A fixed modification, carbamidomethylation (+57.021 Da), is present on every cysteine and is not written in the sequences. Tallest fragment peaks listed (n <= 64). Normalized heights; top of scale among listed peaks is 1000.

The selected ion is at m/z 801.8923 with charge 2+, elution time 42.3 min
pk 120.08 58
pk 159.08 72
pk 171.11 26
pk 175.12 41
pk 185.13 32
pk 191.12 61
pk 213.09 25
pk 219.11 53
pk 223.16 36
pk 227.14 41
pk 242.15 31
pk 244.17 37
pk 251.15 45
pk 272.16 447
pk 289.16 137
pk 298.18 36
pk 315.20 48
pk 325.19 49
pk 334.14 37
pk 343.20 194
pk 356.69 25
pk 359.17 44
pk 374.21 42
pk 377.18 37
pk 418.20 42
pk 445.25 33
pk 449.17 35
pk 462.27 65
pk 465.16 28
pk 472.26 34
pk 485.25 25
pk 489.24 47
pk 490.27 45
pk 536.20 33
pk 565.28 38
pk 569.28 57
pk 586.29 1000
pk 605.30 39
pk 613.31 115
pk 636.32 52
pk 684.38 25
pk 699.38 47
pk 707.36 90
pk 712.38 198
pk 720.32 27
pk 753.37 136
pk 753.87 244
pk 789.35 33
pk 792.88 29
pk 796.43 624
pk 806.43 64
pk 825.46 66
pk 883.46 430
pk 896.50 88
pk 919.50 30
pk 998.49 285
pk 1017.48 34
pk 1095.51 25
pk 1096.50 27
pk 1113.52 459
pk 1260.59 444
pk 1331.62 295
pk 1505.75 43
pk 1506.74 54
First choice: TGIAFDDSPIPAENR
Reliability: 0.99
Other possibilities: none found
Chemical formula: C69H107N19O25 | Monoisotopic mass: 1601.7686 Da | Mass error: +0.9 ppm | Explained intensity: 76% | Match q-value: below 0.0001 | Protein's organism: Photorhabdus laumondii | Order taken from the database: T1-G2
Fragment ions: 120.08 -> imm F, 159.08 -> b2+, 171.11 -> GI internal, 175.12 -> y1+, 185.13 -> IA internal, 191.12 -> AF-CO internal, 219.11 -> AF internal, 242.15 -> GIA internal, 244.17 -> a3+, 272.16 -> b3+, 289.16 -> y2+, 298.18 -> SPI internal, 315.20 -> a4+, 325.19 -> b4-H2O+, 334.14 -> AFD internal, 343.20 -> b4+, 418.20 -> y3+, 449.17 -> AFDD internal, 462.27 -> a5+, 465.16 -> FDDS internal, 472.26 -> b5-H2O+, 489.24 -> y4+, 490.27 -> b5+, 586.29 -> y5+, 605.30 -> b6+, 699.38 -> y6+, 720.32 -> b7+, 792.88 -> prec-H2O++, 796.43 -> y7+, 883.46 -> y8+, 998.49 -> y9+, 1017.48 -> b10+, 1095.51 -> y10-H2O+, 1096.50 -> y10-H2O+ iso1, 1113.52 -> y10+, 1260.59 -> y11+, 1331.62 -> y12+

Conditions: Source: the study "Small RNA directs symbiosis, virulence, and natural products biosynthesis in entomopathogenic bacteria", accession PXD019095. The sample was taken from Photorhabdus laumondii. Protease used: trypsin. The spectra were recorded on Q Exactive.